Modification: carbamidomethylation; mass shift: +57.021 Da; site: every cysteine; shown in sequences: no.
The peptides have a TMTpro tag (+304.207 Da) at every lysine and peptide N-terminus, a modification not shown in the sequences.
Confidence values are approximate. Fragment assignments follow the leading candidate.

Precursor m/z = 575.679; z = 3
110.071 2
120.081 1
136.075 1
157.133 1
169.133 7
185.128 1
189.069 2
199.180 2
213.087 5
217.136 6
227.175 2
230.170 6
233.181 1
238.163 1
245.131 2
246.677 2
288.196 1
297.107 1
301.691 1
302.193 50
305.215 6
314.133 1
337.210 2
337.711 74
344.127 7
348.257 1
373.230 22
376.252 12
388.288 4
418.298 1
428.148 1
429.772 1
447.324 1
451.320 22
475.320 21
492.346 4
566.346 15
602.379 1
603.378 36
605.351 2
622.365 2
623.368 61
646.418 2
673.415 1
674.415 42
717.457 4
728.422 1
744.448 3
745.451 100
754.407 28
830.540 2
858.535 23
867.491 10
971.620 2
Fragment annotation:
157.133 → AI-CO internal
185.128 → AI internal
189.069 → MG internal
199.180 → IL-CO internal
217.136 → LM-CO internal
227.175 → IL internal
245.131 → LM internal
305.215 → cleaved tag
348.257 → a1
376.252 → b1
447.324 → a2
451.320 → y1
475.320 → b2
566.346 → y2
603.378 → b3
623.368 → y3
646.418 → a4
674.415 → b4
717.457 → a5
728.422 → b5-NH3
745.451 → b5
754.407 → y4
830.540 → a6
858.535 → b6
867.491 → y5
971.620 → b7
Proposed sequence: AVQAAILMGDK
Assignment confidence: 99%
Chemical formula: C64[13C]14H135N15[15N]4O21S; Measured neutral mass: 1724.015 Da; Order not fixed by the main ion series: none

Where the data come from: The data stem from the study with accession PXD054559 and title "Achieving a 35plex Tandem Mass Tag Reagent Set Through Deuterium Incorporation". Species sampled: Homo sapiens. Protease: trypsin. Spectra were acquired by HCD fragmentation.